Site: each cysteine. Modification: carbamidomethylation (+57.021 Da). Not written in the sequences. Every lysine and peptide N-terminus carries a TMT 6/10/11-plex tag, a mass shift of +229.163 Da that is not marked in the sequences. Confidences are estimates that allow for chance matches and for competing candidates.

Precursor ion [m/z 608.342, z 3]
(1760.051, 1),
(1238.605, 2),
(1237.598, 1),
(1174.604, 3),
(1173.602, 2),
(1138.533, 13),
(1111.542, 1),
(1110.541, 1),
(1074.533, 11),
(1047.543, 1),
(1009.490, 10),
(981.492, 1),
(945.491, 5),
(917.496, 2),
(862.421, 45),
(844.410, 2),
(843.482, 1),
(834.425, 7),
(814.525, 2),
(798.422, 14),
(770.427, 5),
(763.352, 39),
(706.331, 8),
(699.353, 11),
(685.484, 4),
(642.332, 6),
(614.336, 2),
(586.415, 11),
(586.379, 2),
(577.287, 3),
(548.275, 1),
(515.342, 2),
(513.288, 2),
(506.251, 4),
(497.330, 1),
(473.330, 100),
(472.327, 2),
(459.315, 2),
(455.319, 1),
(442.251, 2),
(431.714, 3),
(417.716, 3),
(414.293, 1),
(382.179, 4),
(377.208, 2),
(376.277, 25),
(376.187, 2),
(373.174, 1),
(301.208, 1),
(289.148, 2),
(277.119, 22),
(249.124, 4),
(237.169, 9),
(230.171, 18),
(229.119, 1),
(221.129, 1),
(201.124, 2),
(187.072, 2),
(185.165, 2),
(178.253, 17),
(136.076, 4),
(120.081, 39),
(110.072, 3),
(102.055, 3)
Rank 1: M(ox)EAEGVFEVLPK [99%]
Share of listed intensity explained: 87% | Cleavages seen: 11 of 11 | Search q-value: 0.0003 | Protein: Small ribosomal subunit protein uS2 (rpsB, B8FRG5) | Location: 120-131 | Protein's organism: Desulfitobacterium hafniense | Observed mass: 1822.004 Da | Residues whose order the peaks leave open: none
Labelled peaks:
  473.330 y2
  862.421 b6
  763.352 b5
  120.081 immonium F
  376.277 y1
  277.119 FE internal
  230.171 intact tag
  798.422 b6-CH4SO
  1138.533 b8
  586.415 y3
  699.353 b5-CH4SO
  1074.533 b8-CH4SO
  1009.490 b7
  237.169 y2^2
  706.331 b4
  834.425 a6
  642.332 b4-CH4SO
  945.491 b7-CH4SO
  506.251 b2
  249.124 FE-CO internal
  685.484 y4
  102.055 immonium E
  577.287 b3
  1174.604 b9-CH4SO+i
  201.124 EV-CO internal
  1173.602 b9-CH4SO
  814.525 y5
  844.410 b6-H2O
  442.251 b2-CH4SO
  377.208 b1
  376.187 VFE internal
  187.072 EG internal
  513.288 b3-CH4SO
  455.319 y2-H2O
  1237.598 b9
  229.119 EV internal
  981.492 a7
  1111.542 a8+i
  1110.541 a8

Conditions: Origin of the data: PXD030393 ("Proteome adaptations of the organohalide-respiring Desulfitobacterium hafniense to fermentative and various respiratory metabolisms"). Taxonomy: Desulfitobacterium hafniense DCB-2. Experimental condition: strain: DCB-2; material: cells; extract: OFF-Gel peptide fraction; fraction: 03. Enzyme used for proteolysis: trypsin. MS2 spectra: HCD, acquired on Orbitrap Fusion Lumos.